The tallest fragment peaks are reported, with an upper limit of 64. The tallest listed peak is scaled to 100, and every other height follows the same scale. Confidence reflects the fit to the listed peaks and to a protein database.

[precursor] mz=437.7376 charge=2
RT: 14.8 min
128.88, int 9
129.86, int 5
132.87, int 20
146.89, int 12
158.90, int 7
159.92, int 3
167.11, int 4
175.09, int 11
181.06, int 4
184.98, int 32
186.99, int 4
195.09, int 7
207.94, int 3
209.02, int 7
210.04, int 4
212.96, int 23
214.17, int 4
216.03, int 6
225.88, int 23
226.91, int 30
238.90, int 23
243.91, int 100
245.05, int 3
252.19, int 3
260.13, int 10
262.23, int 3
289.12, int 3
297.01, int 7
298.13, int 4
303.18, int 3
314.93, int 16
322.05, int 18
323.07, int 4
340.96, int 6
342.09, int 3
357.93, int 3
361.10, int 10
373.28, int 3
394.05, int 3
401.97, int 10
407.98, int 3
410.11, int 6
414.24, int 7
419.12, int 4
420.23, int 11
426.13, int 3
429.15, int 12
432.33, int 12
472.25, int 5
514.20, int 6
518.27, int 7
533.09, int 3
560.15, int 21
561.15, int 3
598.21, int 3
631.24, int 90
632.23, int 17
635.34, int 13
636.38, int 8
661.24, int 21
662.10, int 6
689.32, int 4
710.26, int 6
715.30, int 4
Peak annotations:
| m/z | ion |
|---|---|
| 146.89 | y1+ +K |
| 260.13 | y2+ +L |
| 361.10 | y3+ +T |
| 560.15 | y5+ +QA |
| 631.24 | y6+ +A |
| 243.91 | b2+ +DQ |
| 314.93 | b3+ +A |
| 514.20 | b5+ +QA |
| 128.88 | y1-H2O+ |
| 225.88 | b2-H2O+ |
| 226.91 | b2-NH3+ |
| 297.01 | b3-H2O+ |
| 710.26 | b7-H2O+ |
| 216.03 | a2+ |
| 561.15 | y5+ isotope |
| 632.23 | y6+ isotope |
Candidate sequences:
1. DQAQATLK [firm]
Modified residues: none
Calculated mass: 873.4556 Da
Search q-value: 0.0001
From protein: UPF0194 membrane protein YbhG (ybhG, Q8X7Y9)
Protein positions: 156-163
Order not shown by the fragments: D1-Q2, Q4-A5

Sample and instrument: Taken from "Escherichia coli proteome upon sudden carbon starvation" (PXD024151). Sample: Escherichia coli. Sample details: material: cells. The proteins were cleaved with trypsin. How were the spectra acquired? On LTQ Orbitrap Elite, using CID. Fragments were measured at unit resolution, so match them within 0.5 m/z.